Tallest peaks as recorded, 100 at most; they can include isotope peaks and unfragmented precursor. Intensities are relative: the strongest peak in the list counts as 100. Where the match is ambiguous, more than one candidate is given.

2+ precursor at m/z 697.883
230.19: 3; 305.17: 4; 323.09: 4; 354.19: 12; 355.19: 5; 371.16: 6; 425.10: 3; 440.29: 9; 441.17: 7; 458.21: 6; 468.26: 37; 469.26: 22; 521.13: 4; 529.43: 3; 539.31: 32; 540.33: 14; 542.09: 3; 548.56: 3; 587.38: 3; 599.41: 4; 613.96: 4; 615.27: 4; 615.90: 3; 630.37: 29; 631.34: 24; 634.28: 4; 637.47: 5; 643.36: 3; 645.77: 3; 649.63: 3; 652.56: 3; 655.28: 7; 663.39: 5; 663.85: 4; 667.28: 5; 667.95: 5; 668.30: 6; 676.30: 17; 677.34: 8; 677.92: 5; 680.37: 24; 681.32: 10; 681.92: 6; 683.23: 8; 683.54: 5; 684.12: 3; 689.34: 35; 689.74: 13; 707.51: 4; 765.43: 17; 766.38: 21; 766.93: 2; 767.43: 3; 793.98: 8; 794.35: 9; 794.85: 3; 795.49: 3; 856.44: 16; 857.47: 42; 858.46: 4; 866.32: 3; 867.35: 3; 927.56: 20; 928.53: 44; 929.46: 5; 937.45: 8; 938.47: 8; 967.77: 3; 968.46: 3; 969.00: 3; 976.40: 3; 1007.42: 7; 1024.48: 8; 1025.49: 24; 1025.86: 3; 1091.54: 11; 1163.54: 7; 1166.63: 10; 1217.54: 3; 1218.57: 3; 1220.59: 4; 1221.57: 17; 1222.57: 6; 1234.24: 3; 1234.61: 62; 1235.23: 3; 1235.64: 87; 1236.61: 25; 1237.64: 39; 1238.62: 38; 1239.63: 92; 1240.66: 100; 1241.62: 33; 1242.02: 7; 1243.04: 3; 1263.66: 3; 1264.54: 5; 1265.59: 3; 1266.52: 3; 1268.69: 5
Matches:
  [TMTpro]-YAPETASPVR 0.90
Mods: a TMTpro tag on the N-terminus; Theoretical neutral mass: 1393.7526 Da; Explained intensity: 19%; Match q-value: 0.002; Protein: Desferrioxamine E biosynthesis protein DesD, Siderophore synthetase superfamily, group C, Siderophore synthetase component, ligase (KY5_2924, A0A291Q8I5); Residues: 171-180; Protein's organism: Streptomyces formicae; Residues the ladder does not order: P3-E4, T5-A6, P8-V9
Ion assignments:
y3-NH3	354.19
a1 or y4-H2O	440.29
y4	458.21
b1	468.26
b2	539.31
b2 M+1	540.33
y6	630.37
parent-H2O^2+	689.34
b4	765.43
y8	856.44
y9	927.56
b6	937.45
b7	1024.48
b9	1220.59

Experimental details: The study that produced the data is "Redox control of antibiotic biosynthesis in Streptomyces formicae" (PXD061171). organism=Streptomyces formicae. Experimental condition: material: whole-cell biomass; medium: SFM agar; time: 5 days growth. Cleavage enzyme: trypsin. The peptide ions were fragmented by CID; the mass spectrometer was Orbitrap Eclipse. Fragment tolerance: 0.5 m/z.